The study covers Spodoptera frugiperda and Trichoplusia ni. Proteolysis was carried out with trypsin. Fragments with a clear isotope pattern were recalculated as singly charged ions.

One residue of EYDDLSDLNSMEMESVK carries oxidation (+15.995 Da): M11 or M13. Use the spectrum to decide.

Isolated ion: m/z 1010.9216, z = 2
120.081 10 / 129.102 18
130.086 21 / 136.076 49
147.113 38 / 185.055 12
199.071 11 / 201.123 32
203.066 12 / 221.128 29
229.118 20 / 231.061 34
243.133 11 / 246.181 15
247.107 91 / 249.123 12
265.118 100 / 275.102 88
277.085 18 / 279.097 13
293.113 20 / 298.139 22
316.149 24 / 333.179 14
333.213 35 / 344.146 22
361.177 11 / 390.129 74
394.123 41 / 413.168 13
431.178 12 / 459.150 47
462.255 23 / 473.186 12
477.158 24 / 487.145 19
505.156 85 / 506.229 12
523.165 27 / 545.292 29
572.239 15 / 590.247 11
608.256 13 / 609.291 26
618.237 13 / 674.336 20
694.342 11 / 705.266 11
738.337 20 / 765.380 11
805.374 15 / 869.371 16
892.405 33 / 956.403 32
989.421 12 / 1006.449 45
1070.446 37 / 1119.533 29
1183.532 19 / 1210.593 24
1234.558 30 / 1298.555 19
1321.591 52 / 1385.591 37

EYDDLSDLNSMEM(+15.99)ESVK, modified at M13. It is M13, and not M11, that fits y5 at 609.291 and y6 at 738.337.

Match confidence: secure
Peak annotations:
| m/z | ion |
|---|---|
| 147.11 | y1 |
| 246.18 | y2 |
| 333.21 | y3 |
| 462.26 | y4 |
| 609.29 | y5 |
| 738.34 | y6 |
| 869.37 | y7 |
| 956.40 | y8 |
| 1070.45 | y9 |
| 1183.53 | y10 |
| 1298.56 | y11 |
| 1385.59 | y12 |
| 293.11 | b2 |
| 523.17 | b4 |
| 129.10 | y1-H2O |
| 130.09 | y1-NH3 |
| 545.29 | y5-CH4SO |
| 674.34 | y6-CH4SO |
| 805.37 | y7-CH4SO |
| 892.41 | y8-CH4SO |
| 1006.45 | y9-CH4SO |
| 1119.53 | y10-CH4SO |
| 1234.56 | y11-CH4SO |
| 1321.59 | y12-CH4SO |
| 275.10 | b2-H2O |
| 390.13 | b3-H2O |
| 505.16 | b4-H2O |
| 618.24 | b5-H2O |
| 705.27 | b6-H2O |
| 265.12 | a2 |
| 185.06 | internal SD-H2O |
| 201.12 | internal LS |
| 203.07 | internal SD |
| 229.12 | internal DL |
| 231.06 | internal DD |
| 277.09 | internal EM(+15.99) |
| 279.10 | internal YD |
| 298.14 | internal DLS-H2O |
| 316.15 | internal DLS |
| 344.15 | internal DDL |
| 394.12 | internal YDD |
| 431.18 | internal DDLS |
| 136.08 | imm. Y |